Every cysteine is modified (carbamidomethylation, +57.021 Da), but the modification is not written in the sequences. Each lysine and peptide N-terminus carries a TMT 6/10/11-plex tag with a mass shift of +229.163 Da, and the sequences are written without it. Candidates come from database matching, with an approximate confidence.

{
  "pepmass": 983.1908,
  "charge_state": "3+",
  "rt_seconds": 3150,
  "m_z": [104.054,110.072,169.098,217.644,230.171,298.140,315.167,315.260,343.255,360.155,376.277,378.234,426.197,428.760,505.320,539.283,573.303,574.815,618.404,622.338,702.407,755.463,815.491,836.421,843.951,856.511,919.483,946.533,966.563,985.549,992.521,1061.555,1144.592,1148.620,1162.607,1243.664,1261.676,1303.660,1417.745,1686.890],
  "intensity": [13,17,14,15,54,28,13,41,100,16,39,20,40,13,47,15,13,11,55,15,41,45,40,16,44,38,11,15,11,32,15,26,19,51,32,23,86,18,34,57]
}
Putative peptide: IPFDLMDTVPAEQLYETHLEK
Reliability: 0.99
Modifications: only the fixed ones | Elemental formula: C129[13C]8H213N27[15N]2O40S | Precursor mass error: +1.7 ppm | Backbone bonds with an ion: 14 of 20
Fragment assignments:
376.277 y1
505.320 y2
618.404 y3
755.463 y4
378.234 y4^2
856.511 y5
428.760 y5^2
985.549 y6
1148.620 y7
574.815 y7^2
843.951 y12^2
343.255 b1
702.407 b4
815.491 b5
946.533 b6
1061.555 b7
1162.607 b8
1261.676 b9
992.521 y15-H2O^2
1144.592 b8-H2O
1243.664 b9-H2O
315.260 a1
169.098 PA internal
298.140 PAE internal
360.155 PFD internal
426.197 PAEQ internal
539.283 PAEQL internal
104.054 Imm-M
110.072 Imm-H
230.171 tag ion

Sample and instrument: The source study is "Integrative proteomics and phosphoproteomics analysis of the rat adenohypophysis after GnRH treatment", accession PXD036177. The sample is from Rattus norvegicus. Recorded for this sample: material: adenohypophysis; multiplexed conditions: negative control and GnRH (gonadorelin) treated. The digest was prepared with trypsin. Instrument: Q Exactive HF; fragmentation: HCD.